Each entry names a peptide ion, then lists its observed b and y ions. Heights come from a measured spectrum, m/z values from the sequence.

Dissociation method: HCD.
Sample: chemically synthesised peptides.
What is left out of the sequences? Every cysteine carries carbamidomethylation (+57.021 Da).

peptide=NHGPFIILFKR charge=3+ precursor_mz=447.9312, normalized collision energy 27
m_z:175.119 RelativeIntensity:14 ion:y1
m_z:225.645 RelativeIntensity:3 ion:y3++
m_z:252.109 RelativeIntensity:25 ion:b2
m_z:277.130 RelativeIntensity:1 ion:b5++
m_z:282.187 RelativeIntensity:17 ion:y4++
m_z:303.214 RelativeIntensity:9 ion:y2
m_z:309.131 RelativeIntensity:7 ion:b3
m_z:333.672 RelativeIntensity:3 ion:b6++
m_z:338.729 RelativeIntensity:17 ion:y5++
m_z:390.214 RelativeIntensity:3 ion:b7++
m_z:395.271 RelativeIntensity:3 ion:y6++
m_z:406.183 RelativeIntensity:1 ion:b4
m_z:450.282 RelativeIntensity:67 ion:y3
m_z:468.805 RelativeIntensity:1 ion:y7++
m_z:517.331 RelativeIntensity:6 ion:y8++
m_z:545.842 RelativeIntensity:30 ion:y9++
m_z:553.252 RelativeIntensity:50 ion:b5
m_z:563.366 RelativeIntensity:100 ion:y4
m_z:614.372 RelativeIntensity:3 ion:y10++
m_z:666.336 RelativeIntensity:65 ion:b6
m_z:676.450 RelativeIntensity:54 ion:y5
m_z:779.420 RelativeIntensity:17 ion:b7
m_z:789.535 RelativeIntensity:7 ion:y6
m_z:892.504 RelativeIntensity:2 ion:b8
m_z:936.603 RelativeIntensity:3 ion:y7

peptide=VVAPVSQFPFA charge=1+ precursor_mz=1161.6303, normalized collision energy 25
m_z:199.144 RelativeIntensity:1 ion:b2
m_z:237.123 RelativeIntensity:1 ion:y2
m_z:270.181 RelativeIntensity:1 ion:b3
m_z:334.176 RelativeIntensity:17 ion:y3
m_z:367.234 RelativeIntensity:4 ion:b4
m_z:466.302 RelativeIntensity:4 ion:b5
m_z:481.245 RelativeIntensity:17 ion:y4
m_z:553.334 RelativeIntensity:2 ion:b6
m_z:609.303 RelativeIntensity:3 ion:y5
m_z:681.393 RelativeIntensity:23 ion:b7
m_z:696.335 RelativeIntensity:6 ion:y6
m_z:828.461 RelativeIntensity:100 ion:b8
m_z:892.456 RelativeIntensity:45 ion:y8
m_z:925.514 RelativeIntensity:4 ion:b9
m_z:963.493 RelativeIntensity:22 ion:y9
m_z:1072.583 RelativeIntensity:6 ion:b10

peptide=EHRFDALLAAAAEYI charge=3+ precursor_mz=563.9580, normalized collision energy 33
m_z:132.102 RelativeIntensity:50 ion:y1
m_z:295.165 RelativeIntensity:24 ion:y2
m_z:343.156 RelativeIntensity:3 ion:b5++
m_z:378.675 RelativeIntensity:2 ion:b6++
m_z:435.217 RelativeIntensity:13 ion:b7++
m_z:491.759 RelativeIntensity:38 ion:b8++
m_z:527.277 RelativeIntensity:100 ion:b9++
m_z:562.796 RelativeIntensity:84 ion:b10++
m_z:598.315 RelativeIntensity:43 ion:b11++
m_z:633.833 RelativeIntensity:13 ion:b12++
m_z:698.354 RelativeIntensity:3 ion:b13++
m_z:756.342 RelativeIntensity:4 ion:b6
m_z:869.426 RelativeIntensity:12 ion:b7
m_z:982.510 RelativeIntensity:8 ion:b8
m_z:1053.548 RelativeIntensity:6 ion:b9
m_z:1124.585 RelativeIntensity:5 ion:b10
m_z:1195.622 RelativeIntensity:4 ion:b11
m_z:1395.702 RelativeIntensity:2 ion:b13

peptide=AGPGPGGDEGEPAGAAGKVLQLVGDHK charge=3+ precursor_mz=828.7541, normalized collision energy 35
m_z:129.066 RelativeIntensity:22 ion:b2
m_z:147.113 RelativeIntensity:36 ion:y1
m_z:226.119 RelativeIntensity:47 ion:b3
m_z:283.140 RelativeIntensity:43 ion:b4
m_z:284.172 RelativeIntensity:100 ion:y2
m_z:399.199 RelativeIntensity:8 ion:y3
m_z:437.214 RelativeIntensity:11 ion:b6
m_z:456.220 RelativeIntensity:43 ion:y4
m_z:555.289 RelativeIntensity:38 ion:y5
m_z:568.843 RelativeIntensity:9 ion:y10++
m_z:597.354 RelativeIntensity:8 ion:y11++
m_z:668.373 RelativeIntensity:29 ion:y6
m_z:780.946 RelativeIntensity:58 ion:y16++
m_z:796.431 RelativeIntensity:19 ion:y7
m_z:873.979 RelativeIntensity:13 ion:y18++
m_z:909.515 RelativeIntensity:43 ion:y8
m_z:1008.584 RelativeIntensity:41 ion:y9
m_z:1053.035 RelativeIntensity:19 ion:y22++
m_z:1130.072 RelativeIntensity:17 ion:y24++
m_z:1193.700 RelativeIntensity:14 ion:y11
m_z:1392.796 RelativeIntensity:13 ion:y14
m_z:1560.886 RelativeIntensity:17 ion:y16

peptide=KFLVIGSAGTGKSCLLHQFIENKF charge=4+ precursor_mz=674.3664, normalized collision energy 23
m_z:166.086 RelativeIntensity:37 ion:y1
m_z:276.171 RelativeIntensity:31 ion:b2
m_z:294.181 RelativeIntensity:12 ion:y2
m_z:389.255 RelativeIntensity:13 ion:b3
m_z:408.224 RelativeIntensity:20 ion:y3
m_z:463.243 RelativeIntensity:8 ion:y7++
m_z:488.323 RelativeIntensity:25 ion:b4
m_z:531.772 RelativeIntensity:16 ion:y8++
m_z:537.267 RelativeIntensity:7 ion:y4
m_z:590.663 RelativeIntensity:21 ion:b17+++
m_z:601.407 RelativeIntensity:21 ion:b5
m_z:607.982 RelativeIntensity:8 ion:y15+++
m_z:626.989 RelativeIntensity:8 ion:y16+++
m_z:633.349 RelativeIntensity:68 ion:b18+++
m_z:650.351 RelativeIntensity:14 ion:y5
m_z:658.429 RelativeIntensity:4 ion:b6
m_z:679.679 RelativeIntensity:10 ion:y18+++
m_z:682.372 RelativeIntensity:24 ion:b19+++
m_z:698.686 RelativeIntensity:39 ion:y19+++
m_z:720.066 RelativeIntensity:30 ion:b20+++
m_z:736.381 RelativeIntensity:64 ion:y20+++
m_z:745.461 RelativeIntensity:8 ion:b7
m_z:760.419 RelativeIntensity:10 ion:b15++
m_z:763.080 RelativeIntensity:47 ion:b21+++
m_z:768.387 RelativeIntensity:16 ion:y12++
m_z:769.404 RelativeIntensity:51 ion:y21+++
m_z:797.419 RelativeIntensity:23 ion:y6
m_z:801.095 RelativeIntensity:47 ion:b22+++
m_z:807.098 RelativeIntensity:84 ion:y22+++
m_z:816.498 RelativeIntensity:6 ion:b8
m_z:816.961 RelativeIntensity:10 ion:b16++
m_z:843.793 RelativeIntensity:18 ion:b23+++
m_z:856.121 RelativeIntensity:100 ion:y23+++
m_z:860.946 RelativeIntensity:11 ion:y14++
m_z:873.519 RelativeIntensity:9 ion:b9
m_z:885.490 RelativeIntensity:15 ion:b17++
m_z:911.469 RelativeIntensity:6 ion:y15++
m_z:925.478 RelativeIntensity:10 ion:y7
m_z:939.980 RelativeIntensity:10 ion:y16++
m_z:1019.015 RelativeIntensity:8 ion:y18++
m_z:1047.526 RelativeIntensity:22 ion:y19++
m_z:1062.537 RelativeIntensity:6 ion:y8
m_z:1104.068 RelativeIntensity:16 ion:y20++
m_z:1153.602 RelativeIntensity:5 ion:y21++

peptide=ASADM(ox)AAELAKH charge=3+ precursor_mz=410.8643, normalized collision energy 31
m_z:156.077 RelativeIntensity:100 ion:y1
m_z:159.076 RelativeIntensity:42 ion:b2
m_z:178.108 RelativeIntensity:1 ion:y3++
m_z:234.650 RelativeIntensity:4 ion:y4++
m_z:284.172 RelativeIntensity:17 ion:y2
m_z:299.171 RelativeIntensity:1 ion:y5++
m_z:334.690 RelativeIntensity:4 ion:y6++
m_z:345.140 RelativeIntensity:4 ion:b4
m_z:355.209 RelativeIntensity:18 ion:y3
m_z:370.208 RelativeIntensity:6 ion:y7++
m_z:443.726 RelativeIntensity:22 ion:y8++
m_z:468.293 RelativeIntensity:20 ion:y4
m_z:492.176 RelativeIntensity:8 ion:b5
m_z:501.240 RelativeIntensity:33 ion:y9++
m_z:536.758 RelativeIntensity:19 ion:y10++
m_z:563.213 RelativeIntensity:6 ion:b6
m_z:580.274 RelativeIntensity:13 ion:y11++
m_z:597.336 RelativeIntensity:24 ion:y5
m_z:634.250 RelativeIntensity:1 ion:b7
m_z:668.373 RelativeIntensity:32 ion:y6
m_z:739.410 RelativeIntensity:29 ion:y7
m_z:886.445 RelativeIntensity:3 ion:y8
m_z:1001.472 RelativeIntensity:2 ion:y9

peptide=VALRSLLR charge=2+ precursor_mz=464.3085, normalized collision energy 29
m_z:171.113 RelativeIntensity:28 ion:b2
m_z:175.119 RelativeIntensity:100 ion:y1
m_z:284.197 RelativeIntensity:1 ion:b3
m_z:288.203 RelativeIntensity:4 ion:y2
m_z:322.714 RelativeIntensity:4 ion:y5++
m_z:379.256 RelativeIntensity:6 ion:y6++
m_z:401.287 RelativeIntensity:5 ion:y3
m_z:414.774 RelativeIntensity:7 ion:y7++
m_z:440.298 RelativeIntensity:10 ion:b4
m_z:488.319 RelativeIntensity:32 ion:y4
m_z:527.330 RelativeIntensity:4 ion:b5
m_z:640.414 RelativeIntensity:26 ion:b6
m_z:753.498 RelativeIntensity:66 ion:b7

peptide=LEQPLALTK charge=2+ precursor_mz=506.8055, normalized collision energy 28
m_z:147.113 RelativeIntensity:11 ion:y1
m_z:243.134 RelativeIntensity:51 ion:b2
m_z:248.160 RelativeIntensity:8 ion:y2
m_z:321.713 RelativeIntensity:5 ion:y6++
m_z:361.245 RelativeIntensity:9 ion:y3
m_z:371.193 RelativeIntensity:24 ion:b3
m_z:385.742 RelativeIntensity:5 ion:y7++
m_z:432.282 RelativeIntensity:10 ion:y4
m_z:450.263 RelativeIntensity:3 ion:y8++
m_z:545.366 RelativeIntensity:4 ion:y5
m_z:581.329 RelativeIntensity:11 ion:b5
m_z:642.419 RelativeIntensity:100 ion:y6
m_z:770.477 RelativeIntensity:40 ion:y7
m_z:899.520 RelativeIntensity:14 ion:y8

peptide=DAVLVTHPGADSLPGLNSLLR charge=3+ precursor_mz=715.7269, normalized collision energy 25
m_z:175.119 RelativeIntensity:2 ion:y1
m_z:187.071 RelativeIntensity:15 ion:b2
m_z:286.140 RelativeIntensity:27 ion:b3
m_z:288.203 RelativeIntensity:1 ion:y2
m_z:399.224 RelativeIntensity:12 ion:b4
m_z:401.287 RelativeIntensity:1 ion:y3
m_z:435.264 RelativeIntensity:100 ion:y8++
m_z:488.319 RelativeIntensity:2 ion:y4
m_z:491.806 RelativeIntensity:3 ion:y9++
m_z:498.292 RelativeIntensity:6 ion:b5
m_z:538.772 RelativeIntensity:1 ion:b11++
m_z:582.288 RelativeIntensity:6 ion:b12++
m_z:599.340 RelativeIntensity:2 ion:b6
m_z:602.362 RelativeIntensity:6 ion:y5
m_z:638.830 RelativeIntensity:2 ion:b13++
m_z:687.357 RelativeIntensity:1 ion:b14++
m_z:705.391 RelativeIntensity:4 ion:y14++
m_z:715.867 RelativeIntensity:23 ion:b15++
m_z:736.399 RelativeIntensity:3 ion:b7
m_z:772.468 RelativeIntensity:7 ion:y7
m_z:773.920 RelativeIntensity:4 ion:y15++
m_z:824.444 RelativeIntensity:10 ion:y16++
m_z:829.431 RelativeIntensity:1 ion:b17++
m_z:869.520 RelativeIntensity:81 ion:y8
m_z:873.979 RelativeIntensity:18 ion:y17++
m_z:930.521 RelativeIntensity:30 ion:y18++
m_z:980.055 RelativeIntensity:5 ion:y19++
m_z:1076.537 RelativeIntensity:2 ion:b11
m_z:1163.569 RelativeIntensity:14 ion:b12
m_z:1276.653 RelativeIntensity:21 ion:b13
m_z:1409.775 RelativeIntensity:2 ion:y14

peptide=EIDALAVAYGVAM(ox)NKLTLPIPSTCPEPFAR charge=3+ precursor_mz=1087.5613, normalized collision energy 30
m_z:175.119 RelativeIntensity:17 ion:y1
m_z:358.161 RelativeIntensity:12 ion:b3
m_z:429.198 RelativeIntensity:29 ion:b4
m_z:490.277 RelativeIntensity:15 ion:y4
m_z:542.282 RelativeIntensity:12 ion:b5
m_z:581.271 RelativeIntensity:63 ion:y10++
m_z:613.319 RelativeIntensity:29 ion:b6
m_z:686.340 RelativeIntensity:7 ion:y12++
m_z:712.388 RelativeIntensity:21 ion:b7
m_z:716.373 RelativeIntensity:23 ion:y6
m_z:742.882 RelativeIntensity:9 ion:y13++
m_z:783.425 RelativeIntensity:18 ion:b8
m_z:876.403 RelativeIntensity:9 ion:y7
m_z:1003.509 RelativeIntensity:7 ion:b10
m_z:1044.534 RelativeIntensity:10 ion:y18++
m_z:1064.483 RelativeIntensity:14 ion:y9
m_z:1080.053 RelativeIntensity:13 ion:y19++
m_z:1158.098 RelativeIntensity:13 ion:y21++
m_z:1161.536 RelativeIntensity:100 ion:y10
m_z:1239.630 RelativeIntensity:10 ion:y22++
m_z:1275.148 RelativeIntensity:10 ion:y23++
m_z:1324.682 RelativeIntensity:13 ion:y24++
m_z:1371.673 RelativeIntensity:83 ion:y12
m_z:1484.757 RelativeIntensity:10 ion:y13